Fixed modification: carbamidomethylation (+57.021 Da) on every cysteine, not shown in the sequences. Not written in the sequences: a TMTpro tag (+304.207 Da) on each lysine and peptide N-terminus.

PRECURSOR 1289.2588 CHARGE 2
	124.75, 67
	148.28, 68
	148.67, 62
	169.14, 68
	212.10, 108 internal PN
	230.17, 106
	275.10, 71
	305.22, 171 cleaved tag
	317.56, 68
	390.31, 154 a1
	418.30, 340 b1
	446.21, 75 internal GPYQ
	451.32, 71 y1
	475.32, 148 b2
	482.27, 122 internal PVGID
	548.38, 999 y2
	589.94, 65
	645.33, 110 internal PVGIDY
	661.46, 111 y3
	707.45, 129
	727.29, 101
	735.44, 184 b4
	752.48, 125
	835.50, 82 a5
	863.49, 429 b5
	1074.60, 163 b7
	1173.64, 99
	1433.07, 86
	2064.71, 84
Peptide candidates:
1) IGPYQPNVPVGIDYVIPK	99%
Modified residues: only the fixed ones; Formula: C110[13C]14H195N23[15N]4O31; Theoretical neutral mass: 2576.4863 Da; Error: +6.5 ppm; Backbone bonds with an ion: 8 of 17; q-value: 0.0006; Source protein: Matrin-3 (Matr3, Q8K310); Position in protein: 780-797; Observed mass: 2576.503 Da; Residues the ladder does not order: P3-Y4, P6-N7, V8-V15

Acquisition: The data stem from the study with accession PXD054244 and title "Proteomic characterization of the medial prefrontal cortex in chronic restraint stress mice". Sample source (organism): Mus musculus. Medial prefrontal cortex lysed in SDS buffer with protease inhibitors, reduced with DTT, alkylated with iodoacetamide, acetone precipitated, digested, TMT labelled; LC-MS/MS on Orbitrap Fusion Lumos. Recorded for this sample: material: medial prefrontal cortex. Protein cleavage by trypsin. Instrument of acquisition: Orbitrap Fusion Lumos.